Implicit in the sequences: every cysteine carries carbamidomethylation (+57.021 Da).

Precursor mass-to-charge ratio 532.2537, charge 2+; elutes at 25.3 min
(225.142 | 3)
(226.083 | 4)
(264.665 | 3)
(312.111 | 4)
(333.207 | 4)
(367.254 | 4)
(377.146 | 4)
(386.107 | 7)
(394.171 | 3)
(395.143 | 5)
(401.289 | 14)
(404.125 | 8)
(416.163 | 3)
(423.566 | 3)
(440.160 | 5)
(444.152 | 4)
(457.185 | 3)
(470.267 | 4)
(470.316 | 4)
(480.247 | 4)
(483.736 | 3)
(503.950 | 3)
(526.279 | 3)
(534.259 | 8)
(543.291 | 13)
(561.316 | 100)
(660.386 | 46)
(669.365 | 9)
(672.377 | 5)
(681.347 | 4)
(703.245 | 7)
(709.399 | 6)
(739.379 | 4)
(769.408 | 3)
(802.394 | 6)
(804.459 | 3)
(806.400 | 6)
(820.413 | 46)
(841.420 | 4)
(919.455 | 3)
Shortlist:
- ENCVCLLR, 98%
Mods: only the fixed ones
Elemental formula: C42H74N14O14S2
Calculated mass: 1062.4950 Da
Mass error: -2.1 ppm
Share of listed intensity explained: 60%
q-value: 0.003
Measured neutral mass: 1062.493 Da
Order not fixed by the main ion series: E1-N2, L6-R8
Peak labels: 226.08 (b2-H2O), 386.11 (b3-H2O), 401.29 (y3), 404.13 (b3), 561.32 (y4), 660.39 (y5), 820.41 (y6)

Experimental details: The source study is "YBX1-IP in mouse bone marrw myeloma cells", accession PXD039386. organism=Mus musculus. Enzyme: trypsin. Instrument used: Q Exactive HF. Fragmentation used: CID.